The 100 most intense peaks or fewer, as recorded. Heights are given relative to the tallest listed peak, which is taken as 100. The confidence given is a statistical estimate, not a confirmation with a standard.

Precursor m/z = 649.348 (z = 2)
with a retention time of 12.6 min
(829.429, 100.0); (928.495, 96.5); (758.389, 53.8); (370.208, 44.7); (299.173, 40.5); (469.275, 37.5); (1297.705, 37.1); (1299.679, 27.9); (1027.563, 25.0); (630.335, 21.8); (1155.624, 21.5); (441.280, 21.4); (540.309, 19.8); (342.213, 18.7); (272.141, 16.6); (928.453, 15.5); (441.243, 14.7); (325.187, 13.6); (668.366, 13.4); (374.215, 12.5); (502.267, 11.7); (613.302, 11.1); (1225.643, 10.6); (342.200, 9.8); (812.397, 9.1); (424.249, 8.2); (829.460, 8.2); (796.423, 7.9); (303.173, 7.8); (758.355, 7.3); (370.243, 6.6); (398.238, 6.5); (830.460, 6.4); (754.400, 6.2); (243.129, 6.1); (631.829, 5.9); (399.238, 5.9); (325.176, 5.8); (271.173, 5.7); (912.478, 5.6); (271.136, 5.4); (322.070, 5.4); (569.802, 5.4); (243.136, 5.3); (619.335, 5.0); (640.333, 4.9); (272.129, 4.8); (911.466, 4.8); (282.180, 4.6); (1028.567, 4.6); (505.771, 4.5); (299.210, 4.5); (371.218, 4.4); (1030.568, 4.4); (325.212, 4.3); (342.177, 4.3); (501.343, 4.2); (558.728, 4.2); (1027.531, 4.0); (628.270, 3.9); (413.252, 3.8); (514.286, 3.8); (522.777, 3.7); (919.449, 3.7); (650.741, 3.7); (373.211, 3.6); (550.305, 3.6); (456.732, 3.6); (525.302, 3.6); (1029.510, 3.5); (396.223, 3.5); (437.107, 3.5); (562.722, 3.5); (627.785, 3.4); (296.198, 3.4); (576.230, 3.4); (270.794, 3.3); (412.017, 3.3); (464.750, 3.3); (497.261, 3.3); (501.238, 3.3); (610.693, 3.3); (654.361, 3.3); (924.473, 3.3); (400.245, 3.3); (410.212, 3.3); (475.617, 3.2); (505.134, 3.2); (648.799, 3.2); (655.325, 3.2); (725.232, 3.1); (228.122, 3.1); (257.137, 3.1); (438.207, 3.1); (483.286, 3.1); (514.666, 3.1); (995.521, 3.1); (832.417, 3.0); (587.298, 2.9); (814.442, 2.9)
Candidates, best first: {"AAGAVVAQQQAQR": "99%"}
Elemental formula: C53H92N20O18
Monoisotopic mass: 1296.6898 Da
Backbone bonds with an ion: 9 of 12
Taxon: Caulobacter vibrioides
Cleavage: one end was not made by the enzyme
Order not fixed by the main ion series: G3-A4, Q12-R13
Ion assignments:
b_4 271.136
internal-VAQ 299.173
y_2 303.173
a_5 342.213
b_5 370.208
y_3 374.215
internal-VVAQ 398.238
a_6 441.280
y_8²⁺ 464.750
b_6 469.275
y_4 502.267
y_9-NH3²⁺ 505.771
y_9²⁺ 514.286
b_7 540.309
y_11-NH3²⁺ 569.802
y_5-NH3 613.302
y_5 630.335
precursor-H2O²⁺ 640.333
b_8 668.366
y_6 758.389
b_9 796.423
y_7-NH3 812.397
y_7 829.429
y_8-NH3 911.466
y_8-NH3 13C 912.478
b_10 924.473
y_8 928.495
b_11 995.521
y_9 1027.563
y_9 13C 1028.567
y_11 1155.624

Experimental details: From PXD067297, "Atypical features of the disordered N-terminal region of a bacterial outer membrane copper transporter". The sample was prepared from Caulobacter vibrioides NA1000. Sample conditions: strain: NA1000; medium: PYE. Proteins were digested with trypsin. Instrument for these spectra: timsTOF Pro.